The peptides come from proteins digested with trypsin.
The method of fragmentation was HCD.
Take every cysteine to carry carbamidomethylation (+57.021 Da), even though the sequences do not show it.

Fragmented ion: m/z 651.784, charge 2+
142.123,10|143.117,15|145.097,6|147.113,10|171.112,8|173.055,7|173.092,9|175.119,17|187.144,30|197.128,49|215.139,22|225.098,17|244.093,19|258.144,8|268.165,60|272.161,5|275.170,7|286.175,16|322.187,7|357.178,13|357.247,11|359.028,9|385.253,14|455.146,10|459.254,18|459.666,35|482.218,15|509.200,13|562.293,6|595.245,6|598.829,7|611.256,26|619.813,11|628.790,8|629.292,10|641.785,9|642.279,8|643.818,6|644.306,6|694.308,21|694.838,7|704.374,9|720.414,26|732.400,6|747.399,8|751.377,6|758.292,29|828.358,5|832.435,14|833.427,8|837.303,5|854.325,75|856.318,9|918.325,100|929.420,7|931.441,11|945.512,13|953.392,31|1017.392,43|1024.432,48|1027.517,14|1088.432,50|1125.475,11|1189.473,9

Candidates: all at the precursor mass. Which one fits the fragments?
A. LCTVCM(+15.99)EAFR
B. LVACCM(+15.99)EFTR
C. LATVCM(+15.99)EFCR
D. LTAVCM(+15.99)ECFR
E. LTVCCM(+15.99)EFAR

D
b and y ions that find a matching peak: 4 for A, 3 for B, 11 for C, 14 for D and 5 for E.

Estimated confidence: firm
Explained peaks: 143.117 [int AV-CO] | 145.097 [int TA-CO] | 171.112 [int AV] | 173.092 [int TA] | 175.119 [y1] | 187.144 [a2] | 197.128 [b2-H2O] | 215.139 [b2] | 268.165 [b3-H2O] | 272.161 [int TAV] | 286.175 [b3] | 322.187 [y2] | 459.666 [y6 2+] | 482.218 [y3] | 509.200 [y7 2+] | 595.245 [y9 2+] | 611.256 [y4] | 758.292 [y5] | 854.325 [y6-CH4SO] | 918.325 [y6] | 953.392 [y7-CH4SO] | 1017.392 [y7] | 1024.432 [y8-CH4SO] | 1088.432 [y8] | 1125.475 [y9-CH4SO] | 1189.473 [y9]